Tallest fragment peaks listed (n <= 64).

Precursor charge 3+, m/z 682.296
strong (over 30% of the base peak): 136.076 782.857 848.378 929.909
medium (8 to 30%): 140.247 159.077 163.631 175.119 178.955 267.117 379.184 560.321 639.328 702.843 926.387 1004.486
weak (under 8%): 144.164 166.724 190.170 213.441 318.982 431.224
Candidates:
  DAYMC[+57.0215]FYRSPDVAMYR: 0.90
Bonds covered: 6 of 15 | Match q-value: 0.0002 | Protein match: ubiquitinyl hydrolase 1 (LOC113493280, A0A7E5VFC3) | Position in protein: 612-627 | Neutral mass: 2043.866 Da | Stretches of unproven order: D1-A2, F6-D11, V12-Y15
Explained peaks: 175.119 (y1), 639.328 (y5), 702.843 (y11 2+), 782.857 (y12 2+), 848.378 (y13 2+), 929.909 (y14 2+), 159.077 (a2), 136.076 (imm(Y))

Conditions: This sample is of Trichoplusia ni origin. Sample conditions: strain: High Five cells; material: purified recombinant human UBR4/KCMF1/CALM1 complex with copurified insect proteins; extract: HisTrap affinity and size-exclusion purification. Proteins were digested with Asp-N. Note that the data were acquired on Orbitrap Exploris 480 with HCD fragmentation.